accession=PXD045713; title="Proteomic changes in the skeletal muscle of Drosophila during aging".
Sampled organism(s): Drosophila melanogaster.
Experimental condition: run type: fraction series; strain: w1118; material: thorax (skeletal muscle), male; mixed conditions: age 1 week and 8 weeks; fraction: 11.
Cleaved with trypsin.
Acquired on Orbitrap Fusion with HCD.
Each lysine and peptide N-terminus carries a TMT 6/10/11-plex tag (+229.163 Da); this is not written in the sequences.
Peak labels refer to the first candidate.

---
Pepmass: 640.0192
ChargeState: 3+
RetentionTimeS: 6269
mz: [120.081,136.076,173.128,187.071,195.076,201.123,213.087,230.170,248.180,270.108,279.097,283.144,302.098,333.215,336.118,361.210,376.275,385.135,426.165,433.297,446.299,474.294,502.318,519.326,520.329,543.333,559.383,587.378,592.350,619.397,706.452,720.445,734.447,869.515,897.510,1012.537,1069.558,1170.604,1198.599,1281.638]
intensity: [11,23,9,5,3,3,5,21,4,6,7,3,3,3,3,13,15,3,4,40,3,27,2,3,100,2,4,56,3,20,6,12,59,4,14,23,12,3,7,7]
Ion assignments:
- 376.275: y1
- 433.297: y2
- 520.329: y3
- 619.397: y4
- 720.445: y5
- 361.210: b1
- 474.294: b2
- 587.378: b3
- 734.447: b4
- 897.510: b5
- 1012.537: b6
- 1069.558: b7
- 1198.599: b8
- 502.318: y3-H2O
- 1281.638: b9-H2O
- 333.215: a1
- 446.299: a2
- 559.383: a3
- 706.452: a4
- 869.515: a5
- 1170.604: a8
- 173.128: TV-CO internal
- 187.071: GE internal
- 201.123: TV internal
- 279.097: YD internal
- 302.098: DGE internal
- 336.118: YDG internal
- 426.165: FYD internal
- 120.081: imm. F
- 136.076: imm. Y
- 230.170: tag ion
Putative peptide: MLLFYDGETVSGK [firm]
Modified residues: only the fixed ones
Formula: C82[13C]8H142N16[15N]2O25S
Theoretical neutral mass: 1917.0323 Da
Precursor mass error: +1.8 ppm
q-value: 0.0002
Protein: Vacuolar protein sorting-associated protein 26 (Vps26, Q9W552)
Species: Drosophila melanogaster
Observed mass: 1917.036 Da
Order taken from the database: none